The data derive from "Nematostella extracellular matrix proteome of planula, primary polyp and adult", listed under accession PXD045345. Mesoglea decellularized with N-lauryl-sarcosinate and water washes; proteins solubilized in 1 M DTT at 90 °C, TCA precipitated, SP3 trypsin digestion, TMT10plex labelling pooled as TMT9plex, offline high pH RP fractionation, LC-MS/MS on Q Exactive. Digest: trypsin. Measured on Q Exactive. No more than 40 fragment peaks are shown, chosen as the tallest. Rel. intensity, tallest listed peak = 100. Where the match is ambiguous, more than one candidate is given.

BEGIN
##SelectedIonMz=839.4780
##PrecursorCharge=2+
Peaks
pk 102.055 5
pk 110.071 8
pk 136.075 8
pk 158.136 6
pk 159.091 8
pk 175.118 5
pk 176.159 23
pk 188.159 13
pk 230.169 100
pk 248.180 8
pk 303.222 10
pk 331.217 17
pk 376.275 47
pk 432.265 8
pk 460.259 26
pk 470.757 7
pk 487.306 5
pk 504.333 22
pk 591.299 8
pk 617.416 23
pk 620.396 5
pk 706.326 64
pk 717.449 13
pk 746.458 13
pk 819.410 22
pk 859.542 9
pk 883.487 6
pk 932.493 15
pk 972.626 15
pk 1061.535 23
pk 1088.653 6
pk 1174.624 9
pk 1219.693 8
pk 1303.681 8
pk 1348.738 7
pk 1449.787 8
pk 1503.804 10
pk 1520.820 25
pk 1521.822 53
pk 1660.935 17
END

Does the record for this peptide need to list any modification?
Yes. Present: a TMT 6/10/11-plex tag on the N-terminus and a TMT 6/10/11-plex tag on K10.

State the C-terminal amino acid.
The residue is lysine (K).

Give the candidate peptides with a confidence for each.
[TMT6plex]-TEMDLLELQK[TMT6plex] [secure]

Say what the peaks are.
102.055 Imm-E | 230.169 tag ion | 303.222 a1 | 331.217 b1 | 376.275 y1 | 432.265 a2 | 460.259 b2 | 487.306 y2-NH3 | 504.333 y2 | 591.299 b3 | 617.416 y3 | 706.326 b4 | 746.458 y4 | 819.410 b5 | 859.542 y5 | 932.493 b6 | 972.626 y6 | 1061.535 b7 | 1174.624 b8

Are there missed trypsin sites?
None were missed.